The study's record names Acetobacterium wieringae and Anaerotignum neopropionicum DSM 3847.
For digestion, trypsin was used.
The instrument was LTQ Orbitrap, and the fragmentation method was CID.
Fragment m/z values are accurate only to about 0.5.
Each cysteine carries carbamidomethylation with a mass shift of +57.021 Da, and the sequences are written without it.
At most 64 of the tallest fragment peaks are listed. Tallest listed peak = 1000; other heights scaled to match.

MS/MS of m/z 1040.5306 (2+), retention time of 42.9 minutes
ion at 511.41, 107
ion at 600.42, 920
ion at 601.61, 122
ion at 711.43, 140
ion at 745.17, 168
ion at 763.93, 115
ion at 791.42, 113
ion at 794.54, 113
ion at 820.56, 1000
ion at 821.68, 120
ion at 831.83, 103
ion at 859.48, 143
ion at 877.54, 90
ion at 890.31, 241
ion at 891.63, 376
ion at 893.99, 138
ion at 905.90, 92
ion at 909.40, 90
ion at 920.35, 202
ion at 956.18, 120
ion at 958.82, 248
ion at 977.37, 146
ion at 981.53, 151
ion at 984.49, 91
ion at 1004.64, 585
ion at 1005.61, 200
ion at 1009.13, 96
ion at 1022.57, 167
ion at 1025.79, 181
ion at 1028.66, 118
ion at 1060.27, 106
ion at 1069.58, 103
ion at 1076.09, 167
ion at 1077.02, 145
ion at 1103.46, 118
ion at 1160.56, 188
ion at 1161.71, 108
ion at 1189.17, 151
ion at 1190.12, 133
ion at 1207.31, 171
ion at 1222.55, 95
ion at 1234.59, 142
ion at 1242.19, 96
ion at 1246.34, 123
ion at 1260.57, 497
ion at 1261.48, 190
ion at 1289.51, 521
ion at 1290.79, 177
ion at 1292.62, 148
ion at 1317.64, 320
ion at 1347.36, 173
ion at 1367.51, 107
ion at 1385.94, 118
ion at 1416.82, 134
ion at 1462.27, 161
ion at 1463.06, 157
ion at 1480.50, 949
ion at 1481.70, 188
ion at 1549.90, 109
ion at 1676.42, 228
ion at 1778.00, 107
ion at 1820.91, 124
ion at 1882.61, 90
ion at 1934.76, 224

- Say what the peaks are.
  600.42: y6
820.56: y8
891.63: y9
1004.64: y10
1103.46: y11
1160.56: y12
1289.51: y13
1549.90: y15
791.42: b7
920.35: b8
977.37: b9
1260.57: b12
1317.64: b13
1480.50: b14
1778.00: b17
601.61: y6 isotope
821.68: y8 isotope
1005.61: y10 isotope
1161.71: y12 isotope
1261.48: b12 isotope

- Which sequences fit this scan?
  GLEACM[Oxidation]IEGVLAGYPVTGVK
Confidence: 0.99
Close rivals: none found

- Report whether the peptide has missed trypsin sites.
  None were missed.

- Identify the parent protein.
  Elongation factor G (fusA_1, A0A1F2PGU8, Acetobacterium wieringae), residues 540 to 559 (not unique: other genes encoding it, 1).